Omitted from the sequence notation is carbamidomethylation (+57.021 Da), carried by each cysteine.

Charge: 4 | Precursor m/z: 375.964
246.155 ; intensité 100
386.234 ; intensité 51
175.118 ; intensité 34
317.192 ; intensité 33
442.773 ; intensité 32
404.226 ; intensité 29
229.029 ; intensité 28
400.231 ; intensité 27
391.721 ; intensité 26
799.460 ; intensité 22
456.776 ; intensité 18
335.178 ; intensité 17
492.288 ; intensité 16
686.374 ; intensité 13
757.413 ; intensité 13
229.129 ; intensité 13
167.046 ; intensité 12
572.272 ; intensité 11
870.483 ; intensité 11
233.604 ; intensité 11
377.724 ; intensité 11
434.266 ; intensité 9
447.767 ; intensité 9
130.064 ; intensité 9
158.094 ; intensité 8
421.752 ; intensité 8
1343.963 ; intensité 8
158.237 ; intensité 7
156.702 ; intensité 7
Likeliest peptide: KRWSQLLANSAAR
Confidence: almost certain
PTMs: none | Elemental formula: C65H109N23O18 | Theoretical neutral mass: 1499.8321 Da | Protein match: Spectrin alpha chain, non-erythrocytic 1 (SPTAN1, Q13813) | Residues: 2063-2075 | Neutral mass: 1499.827 Da | Residues whose order the peaks leave open: K1-Q5
Labelled peaks: y1 at 175.118; y2 at 246.155; y3 at 317.192; y4 at 404.226; b5 at 686.374; b6 at 799.460; b6^2+ at 400.231; b7^2+ at 456.776; b8^2+ at 492.288; y1-17 at 158.094; y2-17 at 229.129; y6-17 at 572.272; b5-17^2+ at 335.178; b6-17^2+ at 391.721; b7-18^2+ at 447.767

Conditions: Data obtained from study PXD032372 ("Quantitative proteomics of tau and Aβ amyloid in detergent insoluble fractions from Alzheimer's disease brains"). The sample comes from Homo sapiens. The sample: material: frontal cortex; clinical group: Alzheimer's disease. enzyme=Lys-N. Tandem mass spectra were obtained on Orbitrap Eclipse by means of HCD fragmentation.